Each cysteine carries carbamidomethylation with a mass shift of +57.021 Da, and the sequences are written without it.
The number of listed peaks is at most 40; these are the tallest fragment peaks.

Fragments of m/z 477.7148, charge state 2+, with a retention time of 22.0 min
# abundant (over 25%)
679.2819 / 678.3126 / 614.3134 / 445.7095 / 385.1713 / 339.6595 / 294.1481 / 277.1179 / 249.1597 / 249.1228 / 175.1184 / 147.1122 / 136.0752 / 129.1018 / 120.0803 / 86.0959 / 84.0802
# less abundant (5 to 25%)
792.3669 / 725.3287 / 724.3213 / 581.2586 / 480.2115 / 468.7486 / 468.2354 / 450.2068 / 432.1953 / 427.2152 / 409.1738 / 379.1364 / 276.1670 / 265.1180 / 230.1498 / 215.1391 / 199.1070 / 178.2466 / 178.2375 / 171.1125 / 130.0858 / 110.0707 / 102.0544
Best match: FEPTADM[Oxidation]K
Est. probability: 0.99
Next best: none close
Calculated monoisotopic mass: 953.4164 Da | Mass error: -1.5 ppm | Neutral mass: 953.415 Da | Stretches of unproven order: F1-E2
Interpreted peaks:
- F immonium, 120.0803
- a2, 249.1228
- y1-18, 129.1018
- y6, 678.3126
- y6^2, 339.6595
- y6-64, 614.3134
- y2, 294.1481
- b2, 277.1179
- internal PTAD, 385.1713
- y1, 147.1122
- K-17 immonium, 84.0802
- E immonium, 102.0544
- y5, 581.2586
- y2-64, 230.1498
- y4, 480.2115
- y1-17, 130.0858
- y3, 409.1738

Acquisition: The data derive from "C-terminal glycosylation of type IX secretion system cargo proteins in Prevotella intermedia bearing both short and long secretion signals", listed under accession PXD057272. Species of origin: Prevotella intermedia ATCC 25611 = DSM 20706. Sample details: strain: ATCC 25611; medium: brain-heart infusion and tryptic soy broth with hemin, vitamin K and cysteine; time: 24 h growth. enzyme=trypsin. Fragmentation by HCD; spectra measured on Orbitrap Fusion Lumos.